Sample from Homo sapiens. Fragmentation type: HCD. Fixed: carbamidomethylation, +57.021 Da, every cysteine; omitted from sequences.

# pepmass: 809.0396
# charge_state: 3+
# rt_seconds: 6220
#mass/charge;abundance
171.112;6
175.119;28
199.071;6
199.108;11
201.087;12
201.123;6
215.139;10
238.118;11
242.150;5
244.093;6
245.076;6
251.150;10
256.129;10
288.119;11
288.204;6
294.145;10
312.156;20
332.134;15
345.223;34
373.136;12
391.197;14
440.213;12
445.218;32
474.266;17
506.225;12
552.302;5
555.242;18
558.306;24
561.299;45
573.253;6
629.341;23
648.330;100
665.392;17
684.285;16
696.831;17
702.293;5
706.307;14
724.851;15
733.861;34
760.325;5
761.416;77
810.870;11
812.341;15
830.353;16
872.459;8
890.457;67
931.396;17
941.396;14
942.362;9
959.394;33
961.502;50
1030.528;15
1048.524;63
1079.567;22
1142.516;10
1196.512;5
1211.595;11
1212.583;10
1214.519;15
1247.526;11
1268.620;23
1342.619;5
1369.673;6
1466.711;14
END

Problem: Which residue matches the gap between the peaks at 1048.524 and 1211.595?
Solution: The step is 163.071; tyrosine (Y) has residue mass 163.063 and matches it.

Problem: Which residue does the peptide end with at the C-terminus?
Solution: R, that is, arginine.

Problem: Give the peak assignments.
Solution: {"171.11": "int GI", "175.12": "y1", "199.07": "b2-H2O", "199.11": "int PT", "201.09": "int AE", "201.12": "int SL", "238.12": "int PTG-H2O", "242.15": "int LQ", "244.09": "int QD", "245.08": "int DE", "256.13": "int PTG", "288.12": "int SAE", "288.20": "y2", "312.16": "b3-H2O", "345.22": "y3", "373.14": "int QDE", "440.21": "b4-H2O", "474.27": "y4", "506.23": "int PTGYS", "555.24": "b5-H2O", "561.30": "y5", "573.25": "b5", "648.33": "y6", "684.29": "b6-H2O", "702.29": "b6", "724.85": "y14-H2O++", "733.86": "y14++", "761.42": "y7", "812.34": "b8-H2O", "830.35": "b8", "872.46": "y8-H2O", "890.46": "y8", "931.40": "a9", "941.40": "b9-H2O", "942.36": "b9-NH3", "959.39": "b9", "961.50": "y9", "1030.53": "y10-H2O", "1048.52": "y10", "1196.51": "b12-H2O", "1211.60": "y11", "1214.52": "b12", "1268.62": "y12", "1369.67": "y13", "1466.71": "y14"}

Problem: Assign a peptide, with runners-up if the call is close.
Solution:
- ESLQDEGAEPTGYSAELSSEGIR - confident, 99%

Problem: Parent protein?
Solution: Ezrin (EZR, P15311), residues 487 to 509.

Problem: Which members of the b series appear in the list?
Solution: b5, b6, b8, b9 and b12.

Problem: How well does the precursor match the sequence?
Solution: Theoretical m/z 809.0382; mass error +1.7 ppm.